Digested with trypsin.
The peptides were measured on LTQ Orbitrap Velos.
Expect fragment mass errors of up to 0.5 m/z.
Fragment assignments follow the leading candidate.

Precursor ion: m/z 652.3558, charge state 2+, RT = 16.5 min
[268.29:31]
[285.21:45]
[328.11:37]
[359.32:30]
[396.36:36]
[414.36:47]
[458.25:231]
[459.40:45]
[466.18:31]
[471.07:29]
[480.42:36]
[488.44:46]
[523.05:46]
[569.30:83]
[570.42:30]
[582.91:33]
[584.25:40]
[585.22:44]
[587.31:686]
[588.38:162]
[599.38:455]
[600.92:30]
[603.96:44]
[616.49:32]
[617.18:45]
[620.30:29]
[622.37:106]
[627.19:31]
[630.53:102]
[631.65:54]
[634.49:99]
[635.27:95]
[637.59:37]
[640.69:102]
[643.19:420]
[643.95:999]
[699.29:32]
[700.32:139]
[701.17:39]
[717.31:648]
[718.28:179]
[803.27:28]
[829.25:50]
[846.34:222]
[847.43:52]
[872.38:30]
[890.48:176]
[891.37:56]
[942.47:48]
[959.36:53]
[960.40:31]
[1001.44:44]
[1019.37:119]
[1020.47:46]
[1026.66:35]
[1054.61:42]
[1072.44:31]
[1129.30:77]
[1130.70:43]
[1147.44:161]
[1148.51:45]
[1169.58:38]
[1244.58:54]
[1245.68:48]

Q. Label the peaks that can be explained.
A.
- y5, 587.31
- b6, 717.31
- precursor-H2O++, 643.19
- y4, 458.25
- b7, 846.34
- b6 13C, 718.28
- y8, 890.48
- y5 13C, 588.38
- y10, 1147.44
- b6-NH3, 700.32
- y9, 1019.37
- y5-H2O, 569.30
- y8 13C, 891.37
- b8, 959.36
- b7 13C, 847.43
- b7-NH3, 829.25
- b8-NH3, 942.47
- b3, 414.36
- y9 13C, 1020.47
- y10 13C, 1148.51
- y4 13C, 459.40
- b2, 285.21
- y9-H2O, 1001.44
- b5-NH3, 585.22
- b9-H2O, 1054.61
- b5-H2O, 584.25
- b6-NH3 13C, 701.17
- y3-NH3, 328.11
- b6-H2O, 699.29
- b2-NH3, 268.29
- b9, 1072.44
- b8 13C, 960.40
- y8-H2O, 872.38
- y7, 803.27

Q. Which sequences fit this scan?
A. RKESTDEILGR (99%)

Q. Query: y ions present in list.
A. y4, y5, y7, y8, y9 and y10.

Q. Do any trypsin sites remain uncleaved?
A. 2 altogether: after R1 and K2.

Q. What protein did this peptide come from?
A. Rab3 GTPase-activating protein catalytic subunit (RAB3GAP1, Q15042), residues 337 to 347.